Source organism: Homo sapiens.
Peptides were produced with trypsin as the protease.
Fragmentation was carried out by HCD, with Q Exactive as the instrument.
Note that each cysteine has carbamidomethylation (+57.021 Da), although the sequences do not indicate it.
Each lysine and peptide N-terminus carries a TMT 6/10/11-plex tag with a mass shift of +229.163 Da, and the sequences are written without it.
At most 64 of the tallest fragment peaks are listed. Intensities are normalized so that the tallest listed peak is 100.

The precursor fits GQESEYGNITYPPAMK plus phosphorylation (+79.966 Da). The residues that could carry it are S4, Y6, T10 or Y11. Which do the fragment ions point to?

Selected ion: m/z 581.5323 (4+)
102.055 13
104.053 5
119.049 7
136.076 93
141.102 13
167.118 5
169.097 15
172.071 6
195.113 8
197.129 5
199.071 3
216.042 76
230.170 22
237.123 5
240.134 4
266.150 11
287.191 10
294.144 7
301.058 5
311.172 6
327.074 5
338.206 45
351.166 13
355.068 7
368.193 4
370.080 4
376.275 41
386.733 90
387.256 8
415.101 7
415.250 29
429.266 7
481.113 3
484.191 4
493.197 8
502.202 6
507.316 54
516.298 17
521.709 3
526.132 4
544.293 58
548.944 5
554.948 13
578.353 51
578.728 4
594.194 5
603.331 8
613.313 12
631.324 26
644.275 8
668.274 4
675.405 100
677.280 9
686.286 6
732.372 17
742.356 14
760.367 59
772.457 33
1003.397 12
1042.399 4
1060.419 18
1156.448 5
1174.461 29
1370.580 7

GQESEY[+79.9663]GNITYPPAMK, with Y6 as the site. Ion(s) b4 at 631.324 and b5 at 760.367: match for Y6, no match for S4. With the modification on Y6 there is a fit to b6 at 1003.397, b7 at 1060.419 and b8 at 1174.461; with it on T10 there is not. Y6 accounts for b6 at 1003.397, b7 at 1060.419 and b8 at 1174.461, which Y11 cannot do.

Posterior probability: 99%
Fragment ions:
102.055 → E immonium
104.053 → M immonium
136.076 → Y immonium
141.102 → int. PA-CO
167.118 → int. PP-CO
169.097 → int. PA
172.071 → int. GN
195.113 → int. PP
216.042 → Y(ph) immonium
230.170 → intact tag
266.150 → int. PPA
287.191 → b1
301.058 → int. Y[+79.9663]G
338.206 → y4²⁺
376.275 → y1
386.733 → y5²⁺
387.256 → a2
415.101 → int. Y[+79.9663]GN
415.250 → b2
507.316 → y2
516.298 → a3
544.293 → b3
578.353 → y3
603.331 → a4
613.313 → b4-H2O
631.324 → b4
675.405 → y4
732.372 → a5
742.356 → b5-H2O
760.367 → b5
772.457 → y5
1003.397 → b6
1042.399 → b7-H2O
1060.419 → b7
1156.448 → b8-H2O
1174.461 → b8
1370.580 → b10-H2O